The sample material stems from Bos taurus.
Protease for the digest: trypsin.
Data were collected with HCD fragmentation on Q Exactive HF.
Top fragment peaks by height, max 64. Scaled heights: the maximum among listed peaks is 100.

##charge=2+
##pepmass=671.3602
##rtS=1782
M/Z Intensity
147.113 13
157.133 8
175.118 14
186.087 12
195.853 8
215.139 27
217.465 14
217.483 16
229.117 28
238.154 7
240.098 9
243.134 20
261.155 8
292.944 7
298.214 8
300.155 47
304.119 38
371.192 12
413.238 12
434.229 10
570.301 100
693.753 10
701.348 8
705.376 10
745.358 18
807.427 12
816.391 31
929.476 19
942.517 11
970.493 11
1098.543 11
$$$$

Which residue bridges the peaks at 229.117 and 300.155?
Taking the difference yields 71.038, in agreement with alanine (A), residue mass 71.037.

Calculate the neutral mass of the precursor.
The m/z less the proton mass (1.00728), all multiplied by 2, is 1340.706 Da.

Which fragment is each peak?
y1 +K (147.113) | y2 +N (261.155) | y7 (745.358) | y8 +A (816.391) | y9 +I (929.476) | b2 +LD (229.117) | b3 +A (300.155) | b4 +L (413.238) | b8-H2O (807.427) | int(ALI) (298.214)

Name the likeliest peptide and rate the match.
LDALIANNANANK, near certain, 99%

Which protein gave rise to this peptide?
Dystonin (DST, A0AAA9SCC2), residues 5303 to 5315.